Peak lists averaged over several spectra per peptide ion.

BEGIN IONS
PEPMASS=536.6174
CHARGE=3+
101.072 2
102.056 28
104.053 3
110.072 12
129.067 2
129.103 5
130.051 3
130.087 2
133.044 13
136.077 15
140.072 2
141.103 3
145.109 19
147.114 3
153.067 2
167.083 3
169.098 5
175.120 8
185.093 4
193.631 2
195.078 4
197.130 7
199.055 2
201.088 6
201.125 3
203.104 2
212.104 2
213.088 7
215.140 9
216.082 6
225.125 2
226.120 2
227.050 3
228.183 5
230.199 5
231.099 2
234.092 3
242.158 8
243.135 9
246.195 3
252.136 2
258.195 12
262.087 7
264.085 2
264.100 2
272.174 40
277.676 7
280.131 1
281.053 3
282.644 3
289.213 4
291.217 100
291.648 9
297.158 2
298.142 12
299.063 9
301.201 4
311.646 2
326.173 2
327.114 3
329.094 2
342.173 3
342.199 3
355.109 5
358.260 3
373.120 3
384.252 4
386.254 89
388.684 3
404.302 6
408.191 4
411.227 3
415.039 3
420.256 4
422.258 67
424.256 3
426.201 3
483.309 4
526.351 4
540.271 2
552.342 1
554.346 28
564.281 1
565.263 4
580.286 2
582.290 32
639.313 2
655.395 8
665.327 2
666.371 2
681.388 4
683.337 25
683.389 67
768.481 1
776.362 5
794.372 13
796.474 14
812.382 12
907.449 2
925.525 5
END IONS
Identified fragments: 101.072 -> Imm-Q; 102.056 -> Imm-E; 104.053 -> Imm-M; 133.044 -> Imm-C(cam); 141.103 -> int PA-CO; 145.109 -> tag ion; 169.098 -> int PA; 201.088 -> int AE; 203.104 -> int ET-CO; 213.088 -> int ET-H2O; 215.140 -> int EI-CO; 225.125 -> int EI-H2O; 226.120 -> int QP; 230.199 -> a1; 231.099 -> int ET; 234.092 -> int TC(+57.02)-CO; 243.135 -> int EI; 258.195 -> b1; 262.087 -> int TC(+57.02); 280.131 -> int PAE-H2O; 291.217 -> y1; 291.648 -> y3++; 297.158 -> int QPA; 298.142 -> int PAE; 342.173 -> y4++; 358.260 -> a2; 386.254 -> b2; 411.227 -> int PAEI; 422.258 -> y2; 426.201 -> int QPAE; 483.309 -> b3; 526.351 -> a4; 540.271 -> int PAEIE; 554.346 -> b4; 564.281 -> y3-H2O; 565.263 -> y3-NH3; 582.290 -> y3; 655.395 -> a5; 665.327 -> y4-H2O; 683.337 -> y4; 683.389 -> b5; 768.481 -> a6; 794.372 -> y5-H2O; 796.474 -> b6; 812.382 -> y5; 907.449 -> y6-H2O; 925.525 -> b7
Potential peptides:
1) (+144.10)-LQPAEIETC(+57.02)MK(+144.10) (confidence 0.99)
PTMs: an iTRAQ 4-plex tag on the N-terminus, carbamidomethylation on C9 and an iTRAQ 4-plex tag on K11
Chemical formula: C63[13C]6H118N16[15N]2O21S2
Share of listed intensity explained: 73%
Bonds covered: 10 of 10

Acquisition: The sample was prepared from Plasmodium falciparum. Tandem mass spectra were obtained by HCD.